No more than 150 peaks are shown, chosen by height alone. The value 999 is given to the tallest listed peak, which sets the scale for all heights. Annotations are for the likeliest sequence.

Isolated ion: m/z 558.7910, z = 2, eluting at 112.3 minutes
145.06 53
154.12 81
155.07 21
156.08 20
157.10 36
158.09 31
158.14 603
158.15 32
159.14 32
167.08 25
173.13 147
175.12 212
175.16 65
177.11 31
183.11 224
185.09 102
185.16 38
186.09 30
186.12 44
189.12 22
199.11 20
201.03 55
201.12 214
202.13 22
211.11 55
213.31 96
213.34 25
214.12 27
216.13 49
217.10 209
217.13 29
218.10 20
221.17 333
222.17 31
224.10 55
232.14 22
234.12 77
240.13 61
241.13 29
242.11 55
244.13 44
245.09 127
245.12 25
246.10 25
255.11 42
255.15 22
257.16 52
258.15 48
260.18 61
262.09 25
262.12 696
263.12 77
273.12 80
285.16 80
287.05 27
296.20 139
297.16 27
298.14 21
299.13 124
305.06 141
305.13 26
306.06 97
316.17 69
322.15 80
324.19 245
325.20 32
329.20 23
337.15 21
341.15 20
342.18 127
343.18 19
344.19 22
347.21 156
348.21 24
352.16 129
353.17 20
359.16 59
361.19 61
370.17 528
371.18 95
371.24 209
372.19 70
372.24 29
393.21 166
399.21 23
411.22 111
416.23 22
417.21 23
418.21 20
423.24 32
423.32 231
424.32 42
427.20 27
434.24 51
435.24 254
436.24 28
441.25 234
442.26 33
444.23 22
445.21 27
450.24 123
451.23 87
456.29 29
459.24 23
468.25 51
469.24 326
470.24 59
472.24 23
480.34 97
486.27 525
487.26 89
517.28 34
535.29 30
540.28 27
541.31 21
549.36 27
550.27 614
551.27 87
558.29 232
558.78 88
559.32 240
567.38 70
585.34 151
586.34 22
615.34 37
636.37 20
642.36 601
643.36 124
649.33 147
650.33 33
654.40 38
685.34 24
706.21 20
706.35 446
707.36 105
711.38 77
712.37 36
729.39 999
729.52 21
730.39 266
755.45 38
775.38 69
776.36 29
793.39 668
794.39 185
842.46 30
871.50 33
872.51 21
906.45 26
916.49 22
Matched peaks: 729.39 y7-64, 793.39 y7, 550.27 y4, 642.36 y6-64, 486.27 y4-64, 706.35 y6, 730.39 y7-64 M+1, 435.24 y3, 324.19 b3, 183.11 a2, 175.12 y1, 371.24 y3-64, 794.39 y7 M+1, 393.21 b4-18, 585.34 y5-64, 649.33 y5, 296.20 a3, 643.36 y6-64 M+1, 450.24 b5-18, 411.22 b4, 707.36 y6 M+1, 551.27 y4 M+1, 322.15 y2, 775.38 y7-18, 316.17 y5-18^2, 359.16 internal SGVD, 211.11 b2, 468.25 b5, 258.15 y2-64, 244.13 internal SGV, 650.33 y5 M+1, 325.20 b3 M+1, 158.09 y1-17, 776.36 y7-17, 372.24 y3-64 M+1, 436.24 y3 M+1, 305.13 y2-17, 586.34 y5-64 M+1
Likeliest peptide: (pyro)-QVISGVDLM(ox)R (firm, 99%)
Chemical formula: C47H81N13O16S; Theoretical neutral mass: 1115.5645 Da; Precursor mass error: +2.6 ppm; Cleavages seen: 8 of 9; Source protein: Uncharacterized protein (CHLRE_06g251400v5, A8HYN3); Position in protein: 67-76; Protein's organism: Chlamydomonas reinhardtii; Precursor neutral mass: 1115.567 Da; Residues whose order the peaks leave open: Q1-V2

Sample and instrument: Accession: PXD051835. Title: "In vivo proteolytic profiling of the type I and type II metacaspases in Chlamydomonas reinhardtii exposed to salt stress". Species sampled: Chlamydomonas reinhardtii. Sample conditions: material: cells; extract: N-terminal peptides enriched by strong cation exchange; mix: wild type (light label) and metacaspase mutant (heavy label). Protease for the digest: trypsin. These are HCD spectra acquired on Q Exactive HF.